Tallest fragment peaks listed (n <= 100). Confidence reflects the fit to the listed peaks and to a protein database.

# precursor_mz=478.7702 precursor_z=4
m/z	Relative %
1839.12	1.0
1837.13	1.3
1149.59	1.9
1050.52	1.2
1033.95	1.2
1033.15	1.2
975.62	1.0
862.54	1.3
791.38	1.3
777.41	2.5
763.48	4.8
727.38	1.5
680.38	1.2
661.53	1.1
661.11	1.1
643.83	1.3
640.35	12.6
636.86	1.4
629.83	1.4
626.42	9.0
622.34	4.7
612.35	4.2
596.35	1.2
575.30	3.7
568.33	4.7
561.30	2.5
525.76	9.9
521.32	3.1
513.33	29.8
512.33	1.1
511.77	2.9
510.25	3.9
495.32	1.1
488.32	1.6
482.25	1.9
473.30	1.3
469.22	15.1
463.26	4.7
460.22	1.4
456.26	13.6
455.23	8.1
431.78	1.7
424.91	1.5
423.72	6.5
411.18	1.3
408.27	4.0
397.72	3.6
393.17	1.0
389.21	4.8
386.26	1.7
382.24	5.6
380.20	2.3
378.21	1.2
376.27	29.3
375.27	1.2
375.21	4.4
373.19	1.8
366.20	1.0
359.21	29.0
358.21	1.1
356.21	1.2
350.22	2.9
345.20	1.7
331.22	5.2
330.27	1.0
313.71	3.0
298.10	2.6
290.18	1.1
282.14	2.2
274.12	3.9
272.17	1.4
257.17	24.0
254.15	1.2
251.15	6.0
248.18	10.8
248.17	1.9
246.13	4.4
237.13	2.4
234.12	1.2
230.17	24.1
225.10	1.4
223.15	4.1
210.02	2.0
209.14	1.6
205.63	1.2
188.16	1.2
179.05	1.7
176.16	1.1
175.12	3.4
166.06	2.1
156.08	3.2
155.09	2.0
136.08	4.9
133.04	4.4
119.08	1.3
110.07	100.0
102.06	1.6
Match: (tmt)-EPPSHC(cam)LVHLHK(tmt)
Confidence: 99%
Theoretical neutral mass: 1911.0555 Da | Backbone bonds with an ion: 11 of 11 | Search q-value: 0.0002 | Species: Mus musculus | Observed mass: 1911.052 Da
Peak annotations: 102.06: imm. E | 110.07: imm. H | 133.04: imm. C(cam) | 209.14: int(VH-CO) | 223.15: int(HL-CO) | 225.10: int(SH) | 230.17: tag ion | 237.13: int(VH) | 246.13: int(C(cam)L-CO) | 251.15: int(HL) | 257.17: y2^2+ | 274.12: int(C(cam)L) | 282.14: int(PPS) | 298.10: int(HC(cam)) | 313.71: y3^2+ | 331.22: a1 | 350.22: int(LVH) | 359.21: b1 | 373.19: int(C(cam)LV) | 376.27: y1 | 380.20: b5-H2O^2+ | 382.24: y4^2+ | 389.21: b5^2+ | 411.18: int(HC(cam)L) | 424.91: y8^3+ | 431.78: y5^2+ | 456.26: b2 | 460.22: b6-H2O^2+ | 469.22: b6^2+ | 488.32: y6^2+ | 495.32: y2-H2O | 510.25: int(HC(cam)LV) | 513.33: y2 | 525.76: b7^2+ | 568.33: y7^2+ | 575.30: b8^2+ | 612.35: a4 | 622.34: b4-H2O | 626.42: y3 | 636.86: y8^2+ | 640.35: b4 | 643.83: b9^2+ | 680.38: y9^2+ | 763.48: y4 | 777.41: b5 | 862.54: y5 | 975.62: y6 | 1050.52: b7 | 1149.59: b8

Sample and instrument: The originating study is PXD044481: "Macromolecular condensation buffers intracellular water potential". Sample origin: Mus musculus. Conditions of this sample: material: primary lung fibroblasts; tmt channels: control, hypoosmotic, hyperosmotic, low temperature, high temperature (duplicates) mixed in one run. For digestion, trypsin was used. Tandem mass spectra were obtained on Q Exactive by means of HCD fragmentation.